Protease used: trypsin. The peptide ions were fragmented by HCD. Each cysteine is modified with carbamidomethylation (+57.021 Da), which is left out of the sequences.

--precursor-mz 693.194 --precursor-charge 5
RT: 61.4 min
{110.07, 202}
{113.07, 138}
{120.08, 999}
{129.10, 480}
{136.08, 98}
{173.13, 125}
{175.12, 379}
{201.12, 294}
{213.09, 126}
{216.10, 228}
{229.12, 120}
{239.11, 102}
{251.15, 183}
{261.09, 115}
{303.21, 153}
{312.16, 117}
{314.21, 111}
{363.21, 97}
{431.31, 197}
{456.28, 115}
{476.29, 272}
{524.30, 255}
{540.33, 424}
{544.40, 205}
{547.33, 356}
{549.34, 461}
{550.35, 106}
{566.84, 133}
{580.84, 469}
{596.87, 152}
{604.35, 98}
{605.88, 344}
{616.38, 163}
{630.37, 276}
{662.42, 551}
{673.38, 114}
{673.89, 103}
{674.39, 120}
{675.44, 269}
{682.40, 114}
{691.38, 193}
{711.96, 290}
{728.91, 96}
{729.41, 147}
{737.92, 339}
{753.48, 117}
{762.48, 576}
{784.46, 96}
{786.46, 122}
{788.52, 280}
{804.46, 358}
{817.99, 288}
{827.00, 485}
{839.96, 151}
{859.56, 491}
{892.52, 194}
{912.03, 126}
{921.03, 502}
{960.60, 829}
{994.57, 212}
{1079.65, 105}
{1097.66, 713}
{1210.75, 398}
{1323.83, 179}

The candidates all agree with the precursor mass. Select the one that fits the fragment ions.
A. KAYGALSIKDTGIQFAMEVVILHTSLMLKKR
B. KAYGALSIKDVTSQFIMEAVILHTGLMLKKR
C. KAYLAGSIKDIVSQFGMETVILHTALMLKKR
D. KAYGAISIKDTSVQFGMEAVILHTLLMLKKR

Choice C, KAYLAGSIKDIVSQFGMETVILHTALMLKKR.

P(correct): 0.99
Ions assigned: 120.08 [immonium F], 960.60 [y8], 1097.66 [y9], 762.48 [y13^2+], 662.42 [y11^2+], 921.03 [y16^2+], 859.56 [y7], 827.00 [y14^2+], 580.84 [b11^2+], 549.34 [y9^2+], 540.33 [y9-H2O^2+], 1210.75 [y10], 175.12 [y1], 804.46 [b8], 547.33 [b5], 605.88 [y10^2+], 737.92 [b14^2+], 201.12 [internal SI], 711.96 [y12^2+], 817.99 [y14-H2O^2+], 788.52 [y6], 630.37 [b12^2+], 476.29 [b4], 675.44 [y5], 524.30 [b10^2+], 216.10 [internal SQ], 994.57 [y17^2+], 544.40 [y4], 110.07 [immonium H], 431.31 [y3], 892.52 [y15^2+], 691.38 [b7], 251.15 [internal LH], 1323.83 [y11], 303.21 [y2], 596.87 [y10-H2O^2+], 839.96 [b16^2+], 729.41 [b14-NH3^2+], 912.03 [y16-H2O^2+], 173.13 [internal SI-CO], 786.46 [b8-H2O], 229.12 [internal DI], 753.48 [y13-H2O^2+], 456.28 [internal KDIV], 261.09 [internal ME], 314.21 [internal TVI], 1079.65 [y9-H2O], 673.89 [b13^2+], 239.11 [internal HT], 604.35 [b6], 136.08 [immonium Y], 363.21 [b3], 728.91 [b14-H2O^2+]